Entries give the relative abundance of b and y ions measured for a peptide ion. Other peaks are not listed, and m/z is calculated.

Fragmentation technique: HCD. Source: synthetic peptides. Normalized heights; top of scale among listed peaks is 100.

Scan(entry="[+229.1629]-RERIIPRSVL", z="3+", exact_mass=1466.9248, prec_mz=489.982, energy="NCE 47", mz=[132.102,193.639,231.170,258.161,336.211,386.271,392.753,449.295,474.303,477.316,497.822,515.314,571.356,575.872,684.440,797.524,994.636], intensity=[28,13,8,7,31,12,13,16,7,10,31,23,100,8,35,18,4], ion=["y1","b1(2+)","y2","b2(2+)","b3(2+)","b1","b4(2+)","b5(2+)","y4","y8(2+)","b6(2+)","b2","y5","b7(2+)","y6","y7","b6"])

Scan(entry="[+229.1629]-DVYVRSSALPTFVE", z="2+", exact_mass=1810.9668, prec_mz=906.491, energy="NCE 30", mz=[148.060,247.129,345.197,394.197,444.266,518.785,554.303,592.298,607.329,610.845,659.372,705.382,706.397,709.896,783.430,832.964,862.498,1036.562,1106.584,1107.600,1205.652,1220.684,1368.716,1418.784,1467.784,1565.853], intensity=[4,7,20,3,8,2,7,30,6,28,11,3,4,44,100,80,2,2,2,6,3,22,3,3,5,2], ion=["y1","y2","b1","y3","b2","b7(2+)","b8(2+)","y5","b3","b9(2+)","b10(2+)","y6","b4","b11(2+)","b12(2+)","b13(2+)","b5","b7","y10","b8","y11","b9","y12","b11","y13","b12"])

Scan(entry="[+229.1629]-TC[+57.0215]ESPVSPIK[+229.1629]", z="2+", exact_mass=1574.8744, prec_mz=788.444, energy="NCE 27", mz=[331.218,376.276,489.360,491.249,586.413,620.291,673.445,707.323,772.513,804.376,869.566,903.444,956.598,990.476,1085.640,1200.613,1245.671], intensity=[39,100,3,16,91,60,56,79,7,4,67,39,38,46,4,23,13], ion=["b1","y1","y2","b2","y3","b3","y4","b4","y5","b5","y6","b6","y7","b7","y8","b9","y9"])

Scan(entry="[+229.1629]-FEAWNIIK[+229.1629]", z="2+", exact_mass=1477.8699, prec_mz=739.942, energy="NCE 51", mz=[376.276,377.239,489.360,506.281,577.318,602.444,716.487,763.398,877.441], intensity=[25,47,12,100,53,3,2,12,15], ion=["y1","b1","y2","b2","b3","y3","y4","b4","b5"])

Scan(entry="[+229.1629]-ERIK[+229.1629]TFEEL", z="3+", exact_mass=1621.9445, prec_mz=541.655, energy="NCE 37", mz=[132.102,258.161,261.145,359.213,390.187,493.332,498.284,515.314,543.855,617.390,628.398,632.877,681.911,746.432,995.561,1108.645], intensity=[46,24,5,9,1,5,100,3,4,5,3,11,17,12,3,1], ion=["y1","b2(2+)","y2","b1","y3","b4(2+)","y6(2+)","b2","b5(2+)","b6(2+)","b3","y8(2+)","b7(2+)","b8(2+)","y6","y7"])

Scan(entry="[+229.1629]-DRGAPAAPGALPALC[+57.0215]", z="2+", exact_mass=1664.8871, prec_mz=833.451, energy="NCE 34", mz=[179.048,292.133,345.197,363.170,434.746,460.222,483.272,501.298,511.783,547.301,558.320,573.307,603.843,629.357,652.370,687.888,744.430,797.447,798.418,868.484,1022.558,1093.595,1206.679,1374.769], intensity=[43,59,4,6,9,68,4,4,43,100,1,5,80,6,12,32,8,6,6,22,4,18,31,4], ion=["y1","y2","b1","y3","b7(2+)","y4","b8(2+)","b2","b9(2+)","b10(2+)","b3","y5","b11(2+)","b4","b12(2+)","b13(2+)","b14(2+)","b6","y8","b7","b9","b10","b11","b13"])

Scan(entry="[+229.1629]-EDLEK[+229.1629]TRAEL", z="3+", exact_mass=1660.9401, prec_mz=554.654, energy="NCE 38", mz=[132.102,359.213,473.798,474.240,537.316,538.319,587.324,587.840,589.330,594.861,652.375,716.366], intensity=[24,18,18,100,53,47,35,24,6,65,12,18], ion=["y1","b1","y6(2+)","b2","b5(2+)","y7(2+)","b3","b6(2+)","y5","y8(2+)","y9(2+)","b4"])

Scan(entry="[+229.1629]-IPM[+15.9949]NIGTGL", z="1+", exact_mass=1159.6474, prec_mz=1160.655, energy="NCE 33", mz=[189.123,290.171,343.254,347.193,440.307,460.277,574.320,587.342,701.385,814.469,818.408,871.491,972.539,1029.560], intensity=[1,1,100,3,5,3,5,4,9,7,21,3,2,1], ion=["y2","y3","b1","y4","b2","y5","y6","b3","b4","b5","y8","b6","b7","b8"])

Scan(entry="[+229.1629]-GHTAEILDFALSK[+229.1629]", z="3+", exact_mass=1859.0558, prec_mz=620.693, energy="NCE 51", mz=[212.629,263.153,287.192,298.671,363.193,376.276,419.735,424.251,463.308,525.298,568.350,576.392,596.335,647.429,699.385,725.378,794.497,838.462,1066.573], intensity=[45,82,36,45,84,52,7,100,82,41,17,27,50,16,2,77,5,9,3], ion=["b2(2+)","b3(2+)","b1","b4(2+)","b5(2+)","y1","b6(2+)","b2","y2","b3","y8(2+)","y3","b4","y4","b11(2+)","b5","y5","b6","b8"])

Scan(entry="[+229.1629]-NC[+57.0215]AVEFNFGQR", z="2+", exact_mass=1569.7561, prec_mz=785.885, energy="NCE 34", mz=[175.119,303.178,344.213,360.199,504.244,507.267,575.281,621.310,674.349,768.379,803.392,897.421,950.460,996.490,1064.503,1067.527], intensity=[100,12,81,24,67,17,72,14,77,53,86,24,24,14,29,21], ion=["y1","y2","b1","y3","b2","y4","b3","y5","b4","y6","b5","y7","b6","y8","b7","y9"])

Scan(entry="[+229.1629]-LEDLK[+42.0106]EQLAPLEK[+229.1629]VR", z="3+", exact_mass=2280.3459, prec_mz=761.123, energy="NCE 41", mz=[175.119,274.187,316.226,343.254,435.760,472.297,485.816,521.335,587.324,631.445,700.408,760.488,870.513,873.572,970.625,999.556,1041.662,1127.615,1154.746,1240.699,1282.804,1411.847], intensity=[25,4,7,22,12,18,31,14,98,13,47,12,63,6,100,46,46,20,18,7,10,6], ion=["y1","y2","y3(2+)","b1","b5(2+)","b2","y6(2+)","y7(2+)","b3","y3","b4","y4","b5","y5","y6","b6","y7","b7","y8","b8","y9","y10"])

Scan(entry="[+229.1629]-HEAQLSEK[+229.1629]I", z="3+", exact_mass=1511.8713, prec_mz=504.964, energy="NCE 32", mz=[132.102,184.118,248.639,284.158,348.187,353.221,367.229,404.729,409.763,489.360,496.272,567.309,618.402,691.396,695.367,705.434,808.451,818.518,946.577], intensity=[7,1,16,24,100,1,14,14,1,37,22,49,30,2,48,74,5,21,1], ion=["y1","b1(2+)","b2(2+)","b3(2+)","b4(2+)","y4(2+)","b1","b5(2+)","y5(2+)","y2","b2","b3","y3","b8(2+)","b4","y4","b5","y5","y6"])